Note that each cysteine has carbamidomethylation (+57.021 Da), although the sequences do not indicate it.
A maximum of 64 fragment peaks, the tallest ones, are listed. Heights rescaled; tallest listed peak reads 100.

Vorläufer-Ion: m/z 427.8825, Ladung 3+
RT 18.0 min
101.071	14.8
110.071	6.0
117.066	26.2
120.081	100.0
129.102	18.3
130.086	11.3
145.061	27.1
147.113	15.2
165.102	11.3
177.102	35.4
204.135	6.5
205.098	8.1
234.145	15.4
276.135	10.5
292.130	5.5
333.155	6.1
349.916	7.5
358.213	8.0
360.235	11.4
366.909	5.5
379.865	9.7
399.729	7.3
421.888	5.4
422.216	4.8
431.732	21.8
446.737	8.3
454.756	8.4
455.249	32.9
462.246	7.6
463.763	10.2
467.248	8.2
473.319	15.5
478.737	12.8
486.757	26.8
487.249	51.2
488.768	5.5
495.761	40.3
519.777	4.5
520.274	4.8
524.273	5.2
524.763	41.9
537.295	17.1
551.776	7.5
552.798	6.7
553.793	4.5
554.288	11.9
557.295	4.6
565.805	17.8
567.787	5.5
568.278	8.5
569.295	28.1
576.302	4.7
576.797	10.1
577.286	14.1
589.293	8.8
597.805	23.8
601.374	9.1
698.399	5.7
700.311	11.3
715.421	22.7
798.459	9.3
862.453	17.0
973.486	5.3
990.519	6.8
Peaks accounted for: y1 +K (147.11); y2 +G (204.14); y3 +R (360.24); y4 +L (473.32); y5 +Q (601.37); y6 +N (715.42); y6++ (358.21); y7 +M(+15.99) (862.45); y7++ (431.73); y8 +Q (990.52); y8++ (495.76); y9++ +F (569.30); y9+++ (379.87); y10++ +G (597.81); b2 +SG (145.06); b3 +F (292.13); y1-H2O (129.10); y1-NH3 (130.09); y6-NH3 (698.40); y7-CH4SO (798.46); y8-NH3 (973.49); y8-CH4SO++ (463.76); y8-NH3++ (487.25); y9-CH4SO++ (537.30); y10-CH4SO++ (565.81); y10-NH3++ (589.29); a2 (117.07); int(GF-CO) (177.10); int(GF) (205.10); int(FQ) (276.14); int(GFQ) (333.16); Q immonium (101.07); F immonium (120.08)
Putative IDs:
- SGFQM(+15.99)NQLRGK	0.99
Mods: oxidation on M5
Formula: C53H88N18O17S
Calculated mass: 1280.6296 Da
Error: -3.0 ppm
Backbone bonds with an ion: 10 of 10
Protein match: Serotransferrin (TF, P02787)
Protein positions: 124-134
Taxon: Homo sapiens
Precursor neutral mass: 1280.626 Da

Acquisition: Derived from Homo sapiens. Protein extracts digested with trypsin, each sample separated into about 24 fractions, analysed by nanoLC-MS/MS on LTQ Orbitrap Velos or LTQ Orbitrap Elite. Frag. method: HCD.